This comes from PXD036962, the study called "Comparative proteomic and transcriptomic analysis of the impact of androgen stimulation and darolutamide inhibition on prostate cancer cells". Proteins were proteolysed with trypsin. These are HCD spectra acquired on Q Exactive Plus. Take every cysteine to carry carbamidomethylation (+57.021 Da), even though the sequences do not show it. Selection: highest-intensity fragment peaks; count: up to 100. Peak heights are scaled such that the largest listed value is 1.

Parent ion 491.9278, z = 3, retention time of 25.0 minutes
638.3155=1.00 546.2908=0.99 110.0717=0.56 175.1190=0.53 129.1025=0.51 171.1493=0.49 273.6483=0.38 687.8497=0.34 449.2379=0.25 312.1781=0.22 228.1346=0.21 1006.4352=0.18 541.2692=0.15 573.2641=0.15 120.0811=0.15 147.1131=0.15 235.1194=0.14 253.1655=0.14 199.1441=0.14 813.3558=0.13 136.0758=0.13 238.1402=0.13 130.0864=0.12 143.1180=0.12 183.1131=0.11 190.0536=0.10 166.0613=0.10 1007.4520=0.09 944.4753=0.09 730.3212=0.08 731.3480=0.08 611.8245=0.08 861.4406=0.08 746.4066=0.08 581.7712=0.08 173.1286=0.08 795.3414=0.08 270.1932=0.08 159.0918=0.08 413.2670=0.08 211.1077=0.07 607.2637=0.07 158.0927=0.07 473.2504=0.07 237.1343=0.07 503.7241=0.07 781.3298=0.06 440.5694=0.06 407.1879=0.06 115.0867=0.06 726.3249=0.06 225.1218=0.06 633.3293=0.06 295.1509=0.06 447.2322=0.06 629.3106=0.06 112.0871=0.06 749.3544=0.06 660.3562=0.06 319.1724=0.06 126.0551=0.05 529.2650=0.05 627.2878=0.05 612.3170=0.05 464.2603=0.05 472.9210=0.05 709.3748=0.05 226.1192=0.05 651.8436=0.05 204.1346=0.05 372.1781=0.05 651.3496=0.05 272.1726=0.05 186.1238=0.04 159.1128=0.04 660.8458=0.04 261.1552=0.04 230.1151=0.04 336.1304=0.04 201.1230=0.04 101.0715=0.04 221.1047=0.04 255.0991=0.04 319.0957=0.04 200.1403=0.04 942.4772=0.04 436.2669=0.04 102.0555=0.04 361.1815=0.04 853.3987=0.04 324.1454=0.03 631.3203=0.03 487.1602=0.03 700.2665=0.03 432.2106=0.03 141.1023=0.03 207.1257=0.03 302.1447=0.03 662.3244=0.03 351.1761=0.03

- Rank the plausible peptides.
  VVLRPQSSCQSGR [99%]

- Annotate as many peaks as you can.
  638.3155 = y11++; 175.1190 = y1; 171.1493 = a2; 687.8497 = y12++; 1006.4352 = y9; 573.2641 = y10-NH3++; 199.1441 = b2; 581.7712 = y10++; 607.2637 = y5; 158.0927 = y1-NH3; 503.7241 = y9++; 781.3298 = y7; 447.2322 = y4; 629.3106 = y11-H2O++; 112.0871 = imm R-NH3; 319.1724 = y3; 101.0715 = imm Q; 302.1447 = y3-NH3
Probable co-eluting peptide: LNVHM[Oxidation]DSIPHHR, charge 3, m/z 491.25; its peaks: 228.1346 = b2; 312.1781 = y2; 449.2379 = y3; 464.2603 = b4; 546.2908 = y4; 726.3249 = b6; 746.4066 = y6; 813.3558 = b7